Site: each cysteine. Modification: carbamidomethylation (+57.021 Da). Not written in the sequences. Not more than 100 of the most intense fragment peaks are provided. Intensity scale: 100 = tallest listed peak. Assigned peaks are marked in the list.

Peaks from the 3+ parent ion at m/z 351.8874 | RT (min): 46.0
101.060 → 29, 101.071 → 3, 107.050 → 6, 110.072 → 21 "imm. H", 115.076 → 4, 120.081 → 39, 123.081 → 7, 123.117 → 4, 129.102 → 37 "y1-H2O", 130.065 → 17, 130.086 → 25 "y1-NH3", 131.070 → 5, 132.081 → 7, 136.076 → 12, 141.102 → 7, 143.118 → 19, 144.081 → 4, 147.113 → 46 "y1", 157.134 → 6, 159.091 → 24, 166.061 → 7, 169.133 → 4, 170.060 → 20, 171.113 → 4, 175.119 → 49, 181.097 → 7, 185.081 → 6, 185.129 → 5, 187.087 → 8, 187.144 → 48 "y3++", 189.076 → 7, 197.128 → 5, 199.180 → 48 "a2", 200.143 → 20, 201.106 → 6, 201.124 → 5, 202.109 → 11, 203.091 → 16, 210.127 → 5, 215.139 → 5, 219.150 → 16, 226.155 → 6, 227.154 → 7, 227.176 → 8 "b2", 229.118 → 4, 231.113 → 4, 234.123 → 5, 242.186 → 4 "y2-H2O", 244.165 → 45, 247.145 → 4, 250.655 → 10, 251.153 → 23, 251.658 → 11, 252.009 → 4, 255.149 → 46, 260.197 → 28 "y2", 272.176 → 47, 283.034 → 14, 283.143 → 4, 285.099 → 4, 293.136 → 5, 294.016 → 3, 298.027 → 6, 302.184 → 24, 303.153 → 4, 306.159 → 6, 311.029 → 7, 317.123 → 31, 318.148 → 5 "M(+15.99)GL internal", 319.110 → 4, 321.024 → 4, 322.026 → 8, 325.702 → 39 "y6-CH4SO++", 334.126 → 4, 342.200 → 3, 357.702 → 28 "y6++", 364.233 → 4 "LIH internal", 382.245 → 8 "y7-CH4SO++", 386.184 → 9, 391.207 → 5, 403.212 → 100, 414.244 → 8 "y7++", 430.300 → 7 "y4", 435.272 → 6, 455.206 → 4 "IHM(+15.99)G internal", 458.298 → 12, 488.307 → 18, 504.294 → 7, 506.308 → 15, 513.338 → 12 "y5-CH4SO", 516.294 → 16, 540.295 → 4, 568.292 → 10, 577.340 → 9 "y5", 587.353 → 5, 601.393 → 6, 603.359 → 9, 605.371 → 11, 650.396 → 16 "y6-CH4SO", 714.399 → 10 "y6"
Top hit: LLIHM(+15.99)GLLK (99%)
Mods: oxidation on M5; Error: -1.2 ppm; Cleavages seen: 7 of 8; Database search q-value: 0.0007; Species: Mus musculus; Measured neutral mass: 1052.640 Da

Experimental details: Source species: Mus musculus. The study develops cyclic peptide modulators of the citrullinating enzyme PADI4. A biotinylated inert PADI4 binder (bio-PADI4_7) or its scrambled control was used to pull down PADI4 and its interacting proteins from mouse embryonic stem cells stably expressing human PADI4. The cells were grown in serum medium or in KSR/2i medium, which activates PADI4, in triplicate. Sample details: strain: E14 mouse embryonic stem cells; material: cell lysate; genotype: stable expression of human PADI4; extract: cyclic peptide pull-down. Peptides were produced with trypsin as the protease. Fragmentation by HCD; spectra measured on Q Exactive.